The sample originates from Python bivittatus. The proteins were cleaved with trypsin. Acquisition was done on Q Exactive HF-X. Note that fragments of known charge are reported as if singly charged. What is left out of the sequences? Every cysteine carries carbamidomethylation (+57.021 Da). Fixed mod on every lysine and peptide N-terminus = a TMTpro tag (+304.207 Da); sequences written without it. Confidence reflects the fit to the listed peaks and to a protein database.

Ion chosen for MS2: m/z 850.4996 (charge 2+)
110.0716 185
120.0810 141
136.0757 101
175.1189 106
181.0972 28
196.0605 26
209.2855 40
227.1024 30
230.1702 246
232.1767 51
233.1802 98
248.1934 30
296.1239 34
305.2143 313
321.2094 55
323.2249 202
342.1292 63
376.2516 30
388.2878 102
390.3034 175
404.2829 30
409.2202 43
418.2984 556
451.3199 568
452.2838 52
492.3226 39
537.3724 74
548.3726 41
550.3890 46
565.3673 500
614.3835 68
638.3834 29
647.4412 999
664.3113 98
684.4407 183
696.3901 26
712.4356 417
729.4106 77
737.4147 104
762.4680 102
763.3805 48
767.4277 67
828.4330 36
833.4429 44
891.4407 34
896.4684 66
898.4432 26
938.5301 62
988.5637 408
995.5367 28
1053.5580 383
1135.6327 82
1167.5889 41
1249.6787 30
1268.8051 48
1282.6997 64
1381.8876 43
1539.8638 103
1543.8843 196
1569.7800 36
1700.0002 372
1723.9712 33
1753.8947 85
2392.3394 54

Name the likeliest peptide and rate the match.
LFFPEDPVK
Confidence: high

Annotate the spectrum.
120.08 = Imm-F; 227.10 = internal PE; 305.21 = whole tag; 342.13 = internal PED; 390.30 = a(1); 418.30 = b(1); 451.32 = y(1); 537.37 = a(2); 550.39 = y(2); 565.37 = b(2); 647.44 = y(3); 684.44 = a(3); 712.44 = b(3); 762.47 = y(4); 938.53 = b(5); 988.56 = y(6); 1053.56 = b(6); 1135.63 = y(7); 1249.68 = b(8); 1282.70 = y(8); 1700.00 = precursor